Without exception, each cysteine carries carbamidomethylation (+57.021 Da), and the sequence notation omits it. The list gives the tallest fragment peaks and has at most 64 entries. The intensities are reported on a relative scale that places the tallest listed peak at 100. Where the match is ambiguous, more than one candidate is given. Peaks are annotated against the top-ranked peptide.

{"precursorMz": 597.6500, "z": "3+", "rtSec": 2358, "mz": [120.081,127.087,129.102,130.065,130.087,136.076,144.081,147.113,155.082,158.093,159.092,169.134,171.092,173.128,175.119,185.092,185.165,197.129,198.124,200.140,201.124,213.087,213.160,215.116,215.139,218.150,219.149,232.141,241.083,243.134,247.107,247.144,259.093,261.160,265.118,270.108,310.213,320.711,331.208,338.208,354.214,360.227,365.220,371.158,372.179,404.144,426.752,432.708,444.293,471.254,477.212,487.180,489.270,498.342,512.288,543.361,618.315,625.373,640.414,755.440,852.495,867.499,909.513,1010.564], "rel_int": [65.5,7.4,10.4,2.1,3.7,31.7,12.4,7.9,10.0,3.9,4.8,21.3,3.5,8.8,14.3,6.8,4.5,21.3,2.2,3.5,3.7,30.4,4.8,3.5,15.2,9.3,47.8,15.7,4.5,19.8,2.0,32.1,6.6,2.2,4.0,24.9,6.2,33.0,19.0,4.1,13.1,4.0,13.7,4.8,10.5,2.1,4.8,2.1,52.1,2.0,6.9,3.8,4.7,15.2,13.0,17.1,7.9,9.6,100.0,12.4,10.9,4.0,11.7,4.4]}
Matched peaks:
* 175.119 = y1+
* 232.141 = y2+
* 331.208 = y3+
* 444.293 = y4+
* 543.361 = y5+
* 640.414 = y6+
* 320.711 = y6++
* 755.440 = y7+
* 852.495 = y8+
* 426.752 = y8++
* 909.513 = y9+
* 1010.564 = y10+
* 247.144 = b2+
* 360.227 = b3+
* 489.270 = b4+
* 618.315 = b5+
* 158.093 = y1-NH3+
* 215.116 = y2-NH3+
* 219.149 = a2+
* 127.087 = internal GP-CO
* 155.082 = internal GP
* 169.134 = internal PV-CO
* 185.092 = internal PD-CO
* 185.165 = internal VI-CO
* 197.129 = internal PV
* 213.087 = internal PD
* 213.160 = internal VI
* 215.139 = internal IE-CO
* 241.083 = internal EE-H2O
* 243.134 = internal IE
* 247.107 = internal YT-H2O
* 259.093 = internal EE
* 265.118 = internal YT
* 270.108 = internal GPD
* 310.213 = internal PVL
* 371.158 = internal TGPD
* 372.179 = internal IEE
* 120.081 = imm. F
* 136.076 = imm. Y
Proposed peptides:
1) FVIEEYTGPDPVLVGR, 99%
Theoretical neutral mass: 1789.9251 Da
Error: +1.7 ppm
Bond coverage: 14 of 15
Protein match: Cadherin-11 (CDH11, P55287)
Protein positions: 61-76
Species: Homo sapiens
Observed mass: 1789.928 Da

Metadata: Source organism: Homo sapiens. The sample: material: urine; clinical group: healthy; extract: protein fraction (ultrafiltration retentate, digested); fraction: fraction 3-5; method: LC-MS/MS, Q Exactive. How were the ions fragmented? By HCD.